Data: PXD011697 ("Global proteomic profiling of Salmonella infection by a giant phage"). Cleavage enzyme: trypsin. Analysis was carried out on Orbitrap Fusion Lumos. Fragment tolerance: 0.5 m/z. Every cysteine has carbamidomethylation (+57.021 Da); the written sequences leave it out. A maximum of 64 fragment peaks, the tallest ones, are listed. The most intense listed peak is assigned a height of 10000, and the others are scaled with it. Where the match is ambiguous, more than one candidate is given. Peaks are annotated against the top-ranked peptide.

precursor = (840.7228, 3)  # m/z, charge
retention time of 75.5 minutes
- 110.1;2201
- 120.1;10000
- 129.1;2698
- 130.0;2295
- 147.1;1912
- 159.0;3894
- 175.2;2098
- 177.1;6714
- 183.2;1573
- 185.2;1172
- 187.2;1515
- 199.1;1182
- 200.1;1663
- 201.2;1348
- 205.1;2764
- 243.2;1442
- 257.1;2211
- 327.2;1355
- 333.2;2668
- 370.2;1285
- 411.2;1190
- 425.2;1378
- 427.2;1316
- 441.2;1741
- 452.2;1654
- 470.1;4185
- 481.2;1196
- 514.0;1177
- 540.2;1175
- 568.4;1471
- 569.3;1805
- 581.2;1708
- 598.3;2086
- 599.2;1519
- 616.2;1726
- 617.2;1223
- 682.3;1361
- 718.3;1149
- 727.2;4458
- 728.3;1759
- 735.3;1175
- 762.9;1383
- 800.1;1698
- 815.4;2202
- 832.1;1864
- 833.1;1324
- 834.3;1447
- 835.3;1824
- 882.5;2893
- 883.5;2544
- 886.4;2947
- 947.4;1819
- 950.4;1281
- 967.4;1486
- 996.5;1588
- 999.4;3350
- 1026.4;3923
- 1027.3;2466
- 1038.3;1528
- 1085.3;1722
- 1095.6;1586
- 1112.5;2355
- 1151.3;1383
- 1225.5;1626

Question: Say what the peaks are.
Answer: y1 +K at 147.1; y3 +GE at 333.2; y4 +H at 470.1; y5 +Q at 598.3; y6 +E at 727.2; y8++ +WL at 514.0; b2 +GF at 205.1; b5 +FGC at 569.3; b8 +NHF at 967.4; b9 +A at 1038.3; y1-H2O at 129.1; y4-H2O at 452.2; y5-NH3 at 581.2; b2-H2O at 187.2; b14-H2O++ at 832.1; a2 at 177.1; y8 or b17++ at 1026.4; y18++ or b18-H2O++ at 1085.3; immonium H at 110.1; immonium F at 120.1; immonium W at 159.0; y6 isotope at 728.3

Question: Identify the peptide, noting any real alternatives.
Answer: GFFGCNHFALTNQWLEQHGEK (prob. 0.99)